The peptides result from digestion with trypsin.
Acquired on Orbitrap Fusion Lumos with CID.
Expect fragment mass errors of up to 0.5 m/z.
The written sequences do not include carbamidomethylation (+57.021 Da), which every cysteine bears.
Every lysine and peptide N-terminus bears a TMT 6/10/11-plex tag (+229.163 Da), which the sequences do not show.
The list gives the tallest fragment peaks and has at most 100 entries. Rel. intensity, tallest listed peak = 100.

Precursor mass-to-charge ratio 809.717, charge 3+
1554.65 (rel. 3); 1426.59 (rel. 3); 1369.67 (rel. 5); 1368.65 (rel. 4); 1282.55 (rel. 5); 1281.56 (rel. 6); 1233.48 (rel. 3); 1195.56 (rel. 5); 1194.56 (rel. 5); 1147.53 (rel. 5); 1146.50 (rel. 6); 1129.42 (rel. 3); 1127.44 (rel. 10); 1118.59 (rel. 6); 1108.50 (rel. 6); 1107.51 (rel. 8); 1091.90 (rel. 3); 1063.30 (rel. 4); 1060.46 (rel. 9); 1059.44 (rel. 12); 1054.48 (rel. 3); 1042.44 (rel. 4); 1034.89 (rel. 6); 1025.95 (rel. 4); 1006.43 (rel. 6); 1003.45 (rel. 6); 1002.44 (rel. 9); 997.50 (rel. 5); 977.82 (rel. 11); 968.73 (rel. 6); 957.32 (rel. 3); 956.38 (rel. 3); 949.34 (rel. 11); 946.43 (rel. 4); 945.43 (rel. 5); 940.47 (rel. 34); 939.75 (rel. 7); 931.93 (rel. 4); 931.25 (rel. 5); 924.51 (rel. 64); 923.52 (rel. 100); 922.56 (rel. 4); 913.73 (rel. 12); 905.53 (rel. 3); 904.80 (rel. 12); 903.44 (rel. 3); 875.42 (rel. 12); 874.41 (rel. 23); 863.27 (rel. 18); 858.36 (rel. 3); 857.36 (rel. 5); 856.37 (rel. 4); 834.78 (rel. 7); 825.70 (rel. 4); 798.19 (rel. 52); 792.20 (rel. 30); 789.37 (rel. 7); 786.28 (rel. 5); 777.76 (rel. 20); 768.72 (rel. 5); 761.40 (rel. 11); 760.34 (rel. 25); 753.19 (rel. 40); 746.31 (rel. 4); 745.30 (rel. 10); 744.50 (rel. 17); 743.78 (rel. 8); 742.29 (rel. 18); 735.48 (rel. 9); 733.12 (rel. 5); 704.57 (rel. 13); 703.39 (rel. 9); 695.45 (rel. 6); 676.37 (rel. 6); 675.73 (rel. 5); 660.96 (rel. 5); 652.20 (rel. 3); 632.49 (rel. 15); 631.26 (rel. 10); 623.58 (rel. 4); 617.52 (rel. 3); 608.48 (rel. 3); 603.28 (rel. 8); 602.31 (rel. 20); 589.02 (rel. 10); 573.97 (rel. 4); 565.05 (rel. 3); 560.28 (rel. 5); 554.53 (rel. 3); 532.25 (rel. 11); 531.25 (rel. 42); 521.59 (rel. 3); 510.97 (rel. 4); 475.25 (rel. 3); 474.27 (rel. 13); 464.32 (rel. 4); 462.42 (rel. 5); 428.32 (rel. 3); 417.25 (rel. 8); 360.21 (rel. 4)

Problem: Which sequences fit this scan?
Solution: AYSGSDLPSSSSGGANGTAGGGGGAR
Assignment confidence: firm, 99%

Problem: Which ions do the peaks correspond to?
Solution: 360.21 y4, 417.25 y5, 474.27 y6, 531.25 y7, 602.31 y8, 703.39 y9, 760.34 y10, 874.41 y11, 945.43 y12, 1002.44 y13, 1059.44 y14, 1146.50 y15, 1233.48 y16, 660.96 y17²⁺, 753.19 y19²⁺, 464.32 b2, 923.52 b7, 1107.51 b9, 1194.56 b10, 1281.56 b11, 1368.65 b12, 777.76 b15²⁺, 863.27 b17²⁺, 913.73 b18²⁺, 949.34 b19²⁺, 977.82 b20²⁺, 1127.44 b25²⁺, 856.37 y11-H2O, 857.36 y11-NH3, 704.57 y18²⁺ or b13-H2O²⁺, 742.29 y10-H2O or b14²⁺, 475.25 y6 isotope, 532.25 y7 isotope, 603.28 y8 isotope, 761.40 y10 isotope, 858.36 y11-NH3 isotope, 875.42 y11 isotope, 924.51 b7 isotope, 946.43 y12 isotope, 1003.45 y13 isotope, 1060.46 y14 isotope, 1108.50 b9 isotope, 1147.53 y15 isotope, 1282.55 b11 isotope

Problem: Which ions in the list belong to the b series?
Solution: b2, b7, b9, b10, b11, b12, b15, b17, b18, b19, b20 and b25.

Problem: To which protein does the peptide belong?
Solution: E3 ubiquitin-protein ligase ZNRF2 (ZNRF2, Q8NHG8), residues 17 to 42.

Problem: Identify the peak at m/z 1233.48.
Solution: The peak at m/z 1233.48 belongs to y16, i.e. the last 16 residues (SSGGANGTAGGGGGAR), charge 1+.